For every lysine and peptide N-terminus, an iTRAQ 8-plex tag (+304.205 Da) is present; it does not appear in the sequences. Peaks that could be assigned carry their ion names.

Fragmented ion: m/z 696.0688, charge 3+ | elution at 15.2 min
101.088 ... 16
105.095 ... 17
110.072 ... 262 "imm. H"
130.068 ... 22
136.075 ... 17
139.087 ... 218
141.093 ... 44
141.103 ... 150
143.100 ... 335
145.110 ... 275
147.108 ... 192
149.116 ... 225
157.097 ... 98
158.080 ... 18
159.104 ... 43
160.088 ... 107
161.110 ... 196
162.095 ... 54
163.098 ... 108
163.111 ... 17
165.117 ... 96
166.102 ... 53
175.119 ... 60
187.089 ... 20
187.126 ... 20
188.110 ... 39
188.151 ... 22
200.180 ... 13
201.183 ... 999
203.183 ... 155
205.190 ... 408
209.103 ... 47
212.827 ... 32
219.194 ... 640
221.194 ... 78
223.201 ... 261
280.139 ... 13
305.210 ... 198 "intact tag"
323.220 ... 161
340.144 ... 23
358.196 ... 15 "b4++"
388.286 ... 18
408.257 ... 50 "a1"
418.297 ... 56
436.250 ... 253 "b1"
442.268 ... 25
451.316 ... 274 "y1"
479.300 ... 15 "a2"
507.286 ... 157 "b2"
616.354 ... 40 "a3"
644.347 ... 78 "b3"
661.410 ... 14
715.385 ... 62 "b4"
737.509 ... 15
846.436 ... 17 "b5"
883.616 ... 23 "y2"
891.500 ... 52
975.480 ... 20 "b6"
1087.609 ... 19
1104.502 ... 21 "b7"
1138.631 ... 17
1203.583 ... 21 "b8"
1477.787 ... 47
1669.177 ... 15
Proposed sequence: MAHAMEEVKK
Confidence: 99%
Other possibilities: none close
Calculated monoisotopic mass: 2085.1843 Da; Matched intensity: 21%; Backbone bonds with an ion: 9 of 9; Observed mass: 2085.185 Da; Residues the ladder does not order: none

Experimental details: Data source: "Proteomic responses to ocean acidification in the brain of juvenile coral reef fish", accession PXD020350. The origin of the sample is Acanthochromis polyacanthus. Recorded for this sample: material: whole brain; time: juvenile, 5 weeks old; extract: protein, tryptic peptides, SCX fractionated; mixed channels: control and elevated CO2 (short-term, long-term, inter-generational) for sensitive and tolerant parental phenotypes. For digestion, trypsin was used. Mass spectrometer: Q Exactive HF.